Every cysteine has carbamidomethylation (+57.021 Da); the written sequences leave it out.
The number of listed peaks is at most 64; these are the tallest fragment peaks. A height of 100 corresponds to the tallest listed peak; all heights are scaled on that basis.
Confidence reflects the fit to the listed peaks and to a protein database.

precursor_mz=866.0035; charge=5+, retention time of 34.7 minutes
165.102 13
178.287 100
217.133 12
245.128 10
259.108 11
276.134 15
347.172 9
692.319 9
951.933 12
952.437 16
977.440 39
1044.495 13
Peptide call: FQAAM[Oxidation]LAADDDRHITTEIANATPFYYAEDDHQQYLHK (confidence 60%); something unlisted (confidence 40%)
Precursor neutral mass: 4324.981 Da
Assignments: 692.319 y(11)(2+), 977.440 y(15)(2+), 276.134 b(2), 347.172 b(3), 951.933 b(17)(2+), 259.108 b(2)-NH3, 952.437 b(17)(2+) M+1

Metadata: The sample originates from Escherichia coli. Proteolytic enzyme: trypsin. Spectrometer: Orbitrap Fusion Lumos.